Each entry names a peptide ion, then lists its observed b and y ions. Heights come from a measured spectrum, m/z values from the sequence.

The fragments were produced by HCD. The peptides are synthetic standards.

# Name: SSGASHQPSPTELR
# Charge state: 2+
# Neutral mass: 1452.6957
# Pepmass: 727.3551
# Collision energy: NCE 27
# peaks
175.119 : 0.04 y1
288.203 : 0.10 y2
303.130 : 0.02 b4
390.162 : 0.02 b5
527.221 : 0.17 b6
532.778 : 0.13 y9^2
576.294 : 0.09 y10^2
611.812 : 0.03 y11^2
615.346 : 0.05 y5
640.323 : 0.11 y12^2
655.279 : 0.63 b7
683.839 : 0.02 y13^2
702.378 : 0.03 y6
799.431 : 1.00 y7
839.364 : 0.04 b9
927.489 : 0.23 y8
1064.548 : 0.05 y9
1151.580 : 0.03 y10
1166.507 : 0.06 b12
1279.639 : 0.02 y12
$$$$

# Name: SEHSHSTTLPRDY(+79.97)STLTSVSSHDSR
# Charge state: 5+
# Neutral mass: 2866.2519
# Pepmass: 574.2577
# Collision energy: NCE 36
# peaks
175.119 : 0.09 y1
217.082 : 0.09 b2
257.622 : 0.17 y4^2
262.151 : 0.68 y2
289.620 : 0.07 b5^2
301.138 : 0.14 y5^2
333.136 : 0.08 b6^2
344.654 : 0.20 y6^2
354.141 : 0.13 b3
377.178 : 0.20 y3
383.659 : 0.05 b7^2
394.188 : 0.08 y7^2
434.183 : 0.05 b8^2
437.704 : 0.08 y8^2
441.173 : 0.11 b4
488.228 : 0.08 y9^2
514.237 : 0.22 y4
531.223 : 0.04 b13^3
578.232 : 0.08 b5
601.269 : 0.34 y5
665.293 : 0.06 b17^3
674.816 : 0.03 b12^2
688.301 : 1.00 y6
787.369 : 0.21 y7
796.331 : 0.03 b13^2
839.846 : 0.04 b14^2
867.359 : 0.05 b8
874.401 : 0.27 y8
890.370 : 0.10 b15^2
946.912 : 0.03 b16^2
975.449 : 0.18 y9
980.443 : 0.04 b9
997.436 : 0.05 b17^2
$$$$

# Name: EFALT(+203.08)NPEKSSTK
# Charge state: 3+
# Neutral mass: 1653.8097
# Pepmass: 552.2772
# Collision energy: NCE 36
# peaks
147.113 : 0.09 y1
248.160 : 0.06 y2
277.118 : 0.25 b2
335.193 : 0.05 y3
348.155 : 0.19 b3
388.711 : 0.12 y7^2
422.225 : 0.18 y4
445.733 : 0.09 y8^2
550.320 : 0.17 y5
679.362 : 0.06 y6
776.415 : 1.00 y7
890.458 : 0.39 y8
$$$$

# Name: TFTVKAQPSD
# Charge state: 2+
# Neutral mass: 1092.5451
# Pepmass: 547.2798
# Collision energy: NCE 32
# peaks
134.045 : 0.06 y1
221.077 : 0.14 y2
249.123 : 0.67 b2
318.130 : 1.00 y3
350.171 : 0.15 b3
446.188 : 0.10 y4
645.320 : 0.36 y6
648.372 : 0.11 b6
744.389 : 0.28 y7
776.430 : 0.31 b7
845.436 : 0.90 y8
$$$$

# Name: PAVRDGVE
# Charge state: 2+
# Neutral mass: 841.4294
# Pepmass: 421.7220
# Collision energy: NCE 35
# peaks
148.060 : 0.72 y1
169.097 : 0.23 b2
247.129 : 0.13 y2
270.150 : 0.20 b5^2
298.661 : 0.28 b6^2
424.267 : 0.15 b4
539.294 : 0.18 b5
575.278 : 0.15 y5
596.315 : 0.56 b6
674.347 : 0.39 y6
695.383 : 0.32 b7
745.384 : 1.00 y7
$$$$

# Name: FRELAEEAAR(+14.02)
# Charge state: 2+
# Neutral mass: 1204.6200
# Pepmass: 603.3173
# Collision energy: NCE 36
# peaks
189.135 : 1.00 y1
304.177 : 0.11 b2
331.209 : 0.27 y3
433.219 : 0.07 b3
460.251 : 0.19 y4
529.783 : 0.07 y9^2
589.294 : 0.18 y5
660.331 : 0.53 y6
746.383 : 0.28 b6
773.415 : 0.33 y7
875.426 : 0.47 b7
902.458 : 0.65 y8
946.463 : 0.37 b8
1017.500 : 0.25 b9
$$$$

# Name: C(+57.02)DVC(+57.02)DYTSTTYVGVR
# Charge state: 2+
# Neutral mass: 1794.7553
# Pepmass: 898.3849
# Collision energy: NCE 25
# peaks
175.119 : 0.27 y1
276.065 : 0.55 b2
331.209 : 0.67 y3
375.133 : 0.67 b3
430.277 : 0.13 y4
535.164 : 0.27 b4
593.341 : 0.28 y5
650.191 : 0.23 b5
694.388 : 0.10 y6
795.436 : 0.35 y7
813.254 : 0.27 b6
882.468 : 0.81 y8
983.516 : 1.00 y9
1146.579 : 0.48 y10
1261.606 : 0.72 y11
1421.637 : 0.49 y12
$$$$